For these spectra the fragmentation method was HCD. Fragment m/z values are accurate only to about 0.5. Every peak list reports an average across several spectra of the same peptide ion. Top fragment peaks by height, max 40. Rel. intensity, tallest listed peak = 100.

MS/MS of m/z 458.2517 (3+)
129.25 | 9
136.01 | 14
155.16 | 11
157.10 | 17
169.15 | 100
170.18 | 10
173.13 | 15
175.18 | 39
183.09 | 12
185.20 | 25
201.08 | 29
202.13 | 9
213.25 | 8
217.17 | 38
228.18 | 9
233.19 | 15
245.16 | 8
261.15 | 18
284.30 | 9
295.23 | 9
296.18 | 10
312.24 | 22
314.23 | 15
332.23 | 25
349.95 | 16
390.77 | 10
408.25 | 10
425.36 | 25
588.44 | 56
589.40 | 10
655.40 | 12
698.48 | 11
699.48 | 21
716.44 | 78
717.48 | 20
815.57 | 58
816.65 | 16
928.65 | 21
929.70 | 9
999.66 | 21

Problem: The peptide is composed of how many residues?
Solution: Residues: 11.

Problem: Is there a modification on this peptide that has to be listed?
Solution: No, there is none to report.

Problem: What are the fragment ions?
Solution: 175.18 y_1, 312.24 y_2, 425.36 y_3, 213.25 y_3^2+, 588.44 y_4, 716.44 y_5, 815.57 y_6, 928.65 y_7, 999.66 y_8, 245.16 b_2, 699.48 y_5-NH3, 217.17 a_2, 408.25 y_6^2+ or y_3-NH3, 136.01 imm(Y), 589.40 y_4 isotope, 717.48 y_5 isotope, 816.65 y_6 isotope, 929.70 y_7 isotope

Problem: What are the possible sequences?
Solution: LMEALVQYLHR
Chance of being right: 99%

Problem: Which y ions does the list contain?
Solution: y1, y2, y3, y4, y5, y6, y7 and y8.

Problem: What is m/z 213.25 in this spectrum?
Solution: Identity of m/z 213.25: y_3^2+ - the last 3 residues (LHR), charge 2+.